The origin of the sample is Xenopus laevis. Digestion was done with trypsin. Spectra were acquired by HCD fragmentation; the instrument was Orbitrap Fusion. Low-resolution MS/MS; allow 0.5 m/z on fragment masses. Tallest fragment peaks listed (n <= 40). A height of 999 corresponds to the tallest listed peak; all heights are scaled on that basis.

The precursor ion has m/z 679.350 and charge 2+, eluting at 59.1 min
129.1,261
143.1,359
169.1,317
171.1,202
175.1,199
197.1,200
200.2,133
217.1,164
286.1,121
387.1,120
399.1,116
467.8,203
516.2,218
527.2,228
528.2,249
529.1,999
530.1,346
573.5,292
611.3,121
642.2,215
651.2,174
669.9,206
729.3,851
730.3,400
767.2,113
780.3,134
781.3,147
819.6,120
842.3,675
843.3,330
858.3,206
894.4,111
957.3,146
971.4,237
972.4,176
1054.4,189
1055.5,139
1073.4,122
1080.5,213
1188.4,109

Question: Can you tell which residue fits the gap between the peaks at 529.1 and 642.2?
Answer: That is a gap of 113.1, so it matches leucine or isoleucine (L/I) (residue mass 113.1).

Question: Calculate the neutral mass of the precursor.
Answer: A neutral mass of 1356.685 Da follows from (m/z − 1.00728) × 2.

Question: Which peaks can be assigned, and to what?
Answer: 175.1: y1, 529.1: y4, 642.2: y5, 729.3: y6, 842.3: y7, 971.4: y8, 651.2: y11^2+, 171.1: b2, 387.1: b4, 516.2: b5, 1054.4: b10, 611.3: b6-H2O, 143.1: a2, 286.1: b3 or y2-H2O, 530.1: y4 M+1, 730.3: y6 M+1, 843.3: y7 M+1, 972.4: y8 M+1

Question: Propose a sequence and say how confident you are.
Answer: GLDTEISIPQER (very strong, 99%)

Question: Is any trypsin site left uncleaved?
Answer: There are none.